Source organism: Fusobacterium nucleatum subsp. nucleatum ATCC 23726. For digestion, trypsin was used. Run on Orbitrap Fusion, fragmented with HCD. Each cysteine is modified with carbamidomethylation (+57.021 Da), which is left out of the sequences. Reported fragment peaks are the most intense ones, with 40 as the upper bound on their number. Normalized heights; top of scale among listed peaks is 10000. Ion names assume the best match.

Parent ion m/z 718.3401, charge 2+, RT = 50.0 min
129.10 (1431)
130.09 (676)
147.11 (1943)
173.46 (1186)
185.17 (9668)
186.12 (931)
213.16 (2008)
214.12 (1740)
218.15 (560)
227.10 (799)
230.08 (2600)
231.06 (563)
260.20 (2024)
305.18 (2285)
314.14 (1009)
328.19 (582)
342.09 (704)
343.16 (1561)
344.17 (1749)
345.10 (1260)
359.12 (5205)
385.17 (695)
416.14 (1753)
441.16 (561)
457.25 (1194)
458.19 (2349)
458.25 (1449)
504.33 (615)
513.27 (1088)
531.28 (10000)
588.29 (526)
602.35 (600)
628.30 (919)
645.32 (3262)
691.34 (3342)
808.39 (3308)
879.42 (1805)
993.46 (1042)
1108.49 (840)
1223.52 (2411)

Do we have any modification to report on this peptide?
No reportable modification.

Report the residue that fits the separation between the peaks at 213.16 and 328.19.
The separation is 115.03, consistent with aspartate (D) at residue mass 115.03.

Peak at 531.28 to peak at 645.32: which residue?
Taking the difference yields 114.04, in agreement with asparagine (N), residue mass 114.04.

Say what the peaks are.
ion	m/z
y1	147.11
y2	218.15
y3	305.18
y5	531.28
y6	645.32
y7	808.39
y8	879.42
y9	993.46
y10	1108.49
y11	1223.52
b2	213.16
b3	328.19
b6	628.30
y1-18	129.10
y1-17	130.09
y5-18	513.27
a2	185.17
int. PE	227.10
int. DN	230.08
int. DD	231.06
int. PES	314.14
int. DDN	345.10
int. PESA	385.17
int. DDNA	416.14

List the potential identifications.
LVDDNAYNPESAK 99%

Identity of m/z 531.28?
Ion: y5. m/z: 531.28. Corresponds to the last 5 residues (PESAK), charge 1+.

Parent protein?
ABC transporter, substrate-binding protein, family 5 (HMPREF0397_1636, D5REK1), residues 330 to 342.